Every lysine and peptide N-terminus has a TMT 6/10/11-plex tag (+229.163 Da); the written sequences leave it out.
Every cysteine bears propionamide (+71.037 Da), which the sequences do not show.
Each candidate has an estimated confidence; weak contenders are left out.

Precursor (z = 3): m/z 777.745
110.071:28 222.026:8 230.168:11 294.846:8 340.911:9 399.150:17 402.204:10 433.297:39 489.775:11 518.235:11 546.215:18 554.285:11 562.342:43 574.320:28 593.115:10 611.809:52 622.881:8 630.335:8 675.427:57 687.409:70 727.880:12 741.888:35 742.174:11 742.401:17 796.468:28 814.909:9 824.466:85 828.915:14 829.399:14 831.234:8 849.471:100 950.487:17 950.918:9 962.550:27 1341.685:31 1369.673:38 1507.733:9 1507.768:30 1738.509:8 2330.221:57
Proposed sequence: CGIIHPGEDFLCLEGK
Reliability: 50%
Runners-up: CGILHPGEDFLCLEGK (50%)
Neutral mass: 2330.213 Da
Assignments, assuming the first:
849.471 y5
824.466 b5
687.409 b4
675.427 y4
611.809 b9++
562.342 y3
433.297 y2
1369.673 b10
741.888 b11++
1341.685 a10
1507.768 y11
574.320 b3
110.071 Imm-H
796.468 a5
962.550 y6
399.150 int PGED
828.915 b12++
230.168 tag ion
554.285 b8++
489.775 b7++

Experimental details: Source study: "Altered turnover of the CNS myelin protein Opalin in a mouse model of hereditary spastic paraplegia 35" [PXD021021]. Source organism: Mus musculus. Sample details: material: brain myelin; mixed conditions: wild type and FA2H knockout at 6, 13 and 17 months. Digestion protease: trypsin. The instrument in this experiment was LTQ Orbitrap Velos. The software merged each recognised isotope cluster into one peak at charge 1.